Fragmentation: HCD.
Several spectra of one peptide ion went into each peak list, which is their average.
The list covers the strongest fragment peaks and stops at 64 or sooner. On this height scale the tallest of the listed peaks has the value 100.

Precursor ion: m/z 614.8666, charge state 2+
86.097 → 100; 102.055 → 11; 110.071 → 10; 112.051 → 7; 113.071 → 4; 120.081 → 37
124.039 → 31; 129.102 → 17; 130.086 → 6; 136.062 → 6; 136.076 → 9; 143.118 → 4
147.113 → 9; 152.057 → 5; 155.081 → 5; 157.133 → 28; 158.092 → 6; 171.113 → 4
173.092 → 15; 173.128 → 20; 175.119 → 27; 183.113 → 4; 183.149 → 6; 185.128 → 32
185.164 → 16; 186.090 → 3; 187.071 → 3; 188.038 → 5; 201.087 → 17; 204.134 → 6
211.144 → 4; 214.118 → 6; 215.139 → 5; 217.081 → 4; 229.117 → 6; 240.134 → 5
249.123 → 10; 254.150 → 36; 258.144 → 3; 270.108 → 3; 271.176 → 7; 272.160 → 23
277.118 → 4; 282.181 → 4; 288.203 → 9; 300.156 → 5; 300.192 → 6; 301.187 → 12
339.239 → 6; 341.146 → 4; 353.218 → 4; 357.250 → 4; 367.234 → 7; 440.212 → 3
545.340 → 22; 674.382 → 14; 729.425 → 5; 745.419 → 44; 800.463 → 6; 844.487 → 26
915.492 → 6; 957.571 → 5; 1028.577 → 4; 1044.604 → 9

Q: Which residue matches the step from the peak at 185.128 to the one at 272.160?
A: The distance between the peaks is 87.032, which fits the residue mass of serine (S), 87.032.

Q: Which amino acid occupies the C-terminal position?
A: R, that is, arginine.

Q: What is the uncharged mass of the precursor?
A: Result 1227.719 Da; calc: (m/z − 1.00728) × 2.

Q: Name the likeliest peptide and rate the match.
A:
1. LASLVAEGTVLR - 0.99

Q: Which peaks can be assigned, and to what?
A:
86.097	imm(L/I)
745.419	y7+
254.150	b3-H2O+
185.128	b2+
157.133	a2+
175.119	y1+
844.487	y8+
272.160	b3+
545.340	y5+
201.087	internal AE
173.092	internal AE-CO
674.382	y6+
102.055	imm(E)
288.203	y2+
1044.604	y10+
367.234	b4-H2O+
271.176	y2-NH3+
158.092	y1-NH3+
300.192	internal SLV
240.134	internal GTV-H2O
957.571	y9+
300.156	internal VAE
171.113	internal VA
143.118	internal VA-CO
282.181	internal SLV-H2O
187.071	internal EG
258.144	internal GTV

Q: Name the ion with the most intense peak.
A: Ion: imm(L/I). m/z: 86.097. Corresponds to the immonium ion of leucine or isoleucine.